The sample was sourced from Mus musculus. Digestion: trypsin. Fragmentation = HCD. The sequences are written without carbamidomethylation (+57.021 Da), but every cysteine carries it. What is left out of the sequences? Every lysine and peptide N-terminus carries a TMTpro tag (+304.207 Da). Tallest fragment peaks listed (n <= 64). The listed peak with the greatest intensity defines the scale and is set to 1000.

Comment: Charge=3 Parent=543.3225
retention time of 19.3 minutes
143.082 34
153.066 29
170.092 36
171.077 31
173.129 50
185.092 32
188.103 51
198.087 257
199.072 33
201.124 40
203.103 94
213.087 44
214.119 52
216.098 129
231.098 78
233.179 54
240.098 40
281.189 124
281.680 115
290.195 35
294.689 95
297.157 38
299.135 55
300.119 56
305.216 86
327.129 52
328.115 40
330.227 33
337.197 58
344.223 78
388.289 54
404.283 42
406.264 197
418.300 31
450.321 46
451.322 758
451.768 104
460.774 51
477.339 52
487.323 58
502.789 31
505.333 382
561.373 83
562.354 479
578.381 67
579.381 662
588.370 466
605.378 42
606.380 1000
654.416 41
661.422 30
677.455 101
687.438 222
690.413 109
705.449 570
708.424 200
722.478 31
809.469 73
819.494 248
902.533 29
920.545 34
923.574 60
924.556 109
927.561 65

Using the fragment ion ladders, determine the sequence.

Precursor: m/z 543.3225; charge: 3+; neutral mass: 1626.946 Da.

The y-ion series, read from the C-terminus, with a start of 19.018 (water plus a proton):
y1 451.322: +432.304 = K(+304.21)
y2 579.381: +128.059 = Q
y3 708.424: +129.043 = E
y4 809.469: +101.045 = T
Subtracting the last y ion from MH+: 818.48 = a stretch that the mass alone does not identify

The b-ion series, read from the N-terminus, with a start of 1.007 (one proton):
b1 406.264: +405.257 = T with the terminal +304.21
b2 505.333: +99.069 = V
b3 606.380: +101.047 = T
b4 705.449: +99.069 = V
b5 819.494: +114.045 = N
b6 920.545: +101.051 = T
How far from the last b ion to MH+ minus water? 689.40 = a stretch that the mass alone does not identify

matched_peptide = TVTVNTEQK; calculated_mass = 1626.944 Da.

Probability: 0.99
Fragment assignments:
451.322  y1 +K
579.381  y2 +Q
290.195  y2++
708.424  y3 +E
809.469  y4 +T
406.264  b1 +T
505.333  b2 +V
606.380  b3 +T
705.449  b4 +V
819.494  b5 +N
920.545  b6 +T
561.373  y2-H2O
562.354  y2-NH3
281.680  y2-NH3++
690.413  y3-H2O
502.789  y6-H2O++
487.323  b2-H2O
588.370  b3-H2O
687.438  b4-H2O
902.533  b6-H2O
477.339  a2
578.381  a3
677.455  a4
173.129  int. VT-CO
188.103  int. NT-CO
198.087  int. NT-H2O
201.124  int. VT
203.103  int. TE-CO
213.087  int. TE-H2O
214.119  int. VN
216.098  int. NT
231.098  int. TE
305.216  intact tag